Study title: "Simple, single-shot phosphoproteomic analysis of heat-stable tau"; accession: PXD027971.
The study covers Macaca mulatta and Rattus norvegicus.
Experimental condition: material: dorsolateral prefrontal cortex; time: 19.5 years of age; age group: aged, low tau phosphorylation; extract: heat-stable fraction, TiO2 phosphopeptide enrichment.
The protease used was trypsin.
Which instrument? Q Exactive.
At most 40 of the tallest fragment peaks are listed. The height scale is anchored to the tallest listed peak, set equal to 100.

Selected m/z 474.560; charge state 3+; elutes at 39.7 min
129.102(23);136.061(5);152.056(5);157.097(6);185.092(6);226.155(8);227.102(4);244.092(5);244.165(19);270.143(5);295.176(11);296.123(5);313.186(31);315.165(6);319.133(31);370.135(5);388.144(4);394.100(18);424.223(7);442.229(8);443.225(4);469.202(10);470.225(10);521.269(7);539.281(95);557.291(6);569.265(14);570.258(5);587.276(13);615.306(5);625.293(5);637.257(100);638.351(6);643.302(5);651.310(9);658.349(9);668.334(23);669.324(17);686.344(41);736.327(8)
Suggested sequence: AKDQGSVVPES[Phospho]PK, secure
Modified residues: phosphorylation on S11; Elemental formula: C57H97N16O24P; Matched intensity: 82%; Backbone bonds with an ion: 6 of 12; Precursor neutral mass: 1420.658 Da
Peak identities:
  129.102 y1-H2O+
  157.097 y3-H3PO4++
  226.155 y2-H2O+
  227.102 int PE
  244.092 int DQ
  244.165 y2+
  270.143 y5-H3PO4++
  313.186 y3-H3PO4+
  315.165 b3+
  319.133 y5++
  388.144 int DQGS
  394.100 int PES[Phospho]
  442.229 y4-H3PO4+
  443.225 b4+
  539.281 y5-H3PO4+
  569.265 b6-H2O+
  587.276 b6+
  637.257 y5+
  638.351 y6-H3PO4+
  658.349 a7+
  668.334 b7-H2O+
  669.324 b7-NH3+
  686.344 b7+
  736.327 y6+